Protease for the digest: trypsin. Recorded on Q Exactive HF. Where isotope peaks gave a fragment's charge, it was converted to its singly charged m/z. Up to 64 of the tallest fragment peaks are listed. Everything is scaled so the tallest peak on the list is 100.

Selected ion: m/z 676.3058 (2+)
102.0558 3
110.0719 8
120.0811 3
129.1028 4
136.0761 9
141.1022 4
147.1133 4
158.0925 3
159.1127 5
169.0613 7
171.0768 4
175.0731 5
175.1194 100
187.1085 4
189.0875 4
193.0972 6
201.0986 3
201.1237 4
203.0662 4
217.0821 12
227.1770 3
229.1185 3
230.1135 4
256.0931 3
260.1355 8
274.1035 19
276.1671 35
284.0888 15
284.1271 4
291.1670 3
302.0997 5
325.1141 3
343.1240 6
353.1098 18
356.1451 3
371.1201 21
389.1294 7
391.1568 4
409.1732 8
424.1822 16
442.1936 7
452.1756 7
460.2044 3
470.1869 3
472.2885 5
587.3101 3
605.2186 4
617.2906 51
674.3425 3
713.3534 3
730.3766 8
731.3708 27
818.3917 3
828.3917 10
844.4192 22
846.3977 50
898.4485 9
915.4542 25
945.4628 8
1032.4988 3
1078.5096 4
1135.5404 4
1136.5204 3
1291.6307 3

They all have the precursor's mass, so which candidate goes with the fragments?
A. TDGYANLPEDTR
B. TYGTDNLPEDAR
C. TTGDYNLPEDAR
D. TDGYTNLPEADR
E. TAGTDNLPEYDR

Final answer: A, TDGYANLPEDTR. Totals of matched b and y ions: 10 for A, 1 for B, 1 for C, 6 for D and 2 for E.

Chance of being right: 90%
Fragment assignments:
175.1194: y1
617.2906: y5
276.1671: y2
915.4542: y8
844.4192: y7
274.1035: b3
217.0821: b2
136.0761: Imm-Y
730.3766: y6
1135.5404: y10
605.2186: b6-NH3
189.0875: a2
1078.5096: y9
256.0931: b3-H2O
102.0558: Imm-E
158.0925: y1-NH3
713.3534: y6-NH3